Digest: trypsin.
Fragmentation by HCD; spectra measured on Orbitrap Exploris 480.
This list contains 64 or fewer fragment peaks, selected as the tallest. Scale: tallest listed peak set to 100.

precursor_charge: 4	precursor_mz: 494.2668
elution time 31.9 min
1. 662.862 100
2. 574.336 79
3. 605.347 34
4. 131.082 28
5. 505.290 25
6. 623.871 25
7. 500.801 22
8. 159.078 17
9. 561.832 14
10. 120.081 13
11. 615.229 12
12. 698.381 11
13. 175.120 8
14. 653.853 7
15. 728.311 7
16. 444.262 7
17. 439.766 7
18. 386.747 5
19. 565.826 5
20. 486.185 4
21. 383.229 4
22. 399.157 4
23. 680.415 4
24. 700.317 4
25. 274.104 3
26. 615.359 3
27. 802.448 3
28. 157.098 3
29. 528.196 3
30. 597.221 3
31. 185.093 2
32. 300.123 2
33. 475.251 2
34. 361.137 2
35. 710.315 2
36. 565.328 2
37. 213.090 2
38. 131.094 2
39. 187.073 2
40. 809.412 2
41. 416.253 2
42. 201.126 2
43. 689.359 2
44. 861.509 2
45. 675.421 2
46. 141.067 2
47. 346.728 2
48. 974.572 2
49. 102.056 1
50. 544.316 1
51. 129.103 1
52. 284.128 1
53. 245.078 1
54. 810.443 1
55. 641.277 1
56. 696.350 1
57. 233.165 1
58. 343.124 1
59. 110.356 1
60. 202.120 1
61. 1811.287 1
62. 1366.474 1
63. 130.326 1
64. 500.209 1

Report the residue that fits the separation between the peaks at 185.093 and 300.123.
Gap: 115.030 | Match: aspartate (D) | Residue mass: 115.027

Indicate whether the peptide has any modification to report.
No reportable modification.

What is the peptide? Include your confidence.
SPDADELVFLDRLAKER
Match probability: 99%

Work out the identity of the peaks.
574.336: y9^2
623.871: y10^2
500.801: y8^2
159.078: DA-CO internal
120.081: immonium F
615.229: b6
175.120: y1
728.311: b7
444.262: y7^2
386.747: y6^2
565.826: y9-NH3^2
486.185: b5
383.229: y9^3
399.157: PDAD internal
680.415: y11^2
700.317: a7
615.359: y10-NH3^2
802.448: y13^2
157.098: a2
528.196: PDADE internal
597.221: b6-H2O
185.093: b2
300.123: b3
710.315: b7-H2O
565.328: y9-H2O^2
213.090: PD internal
187.073: DA internal
416.253: y10^3
102.056: immonium E
284.128: PDA internal
245.078: DE internal

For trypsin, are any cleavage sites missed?
It contains 2, located after R12 and K15.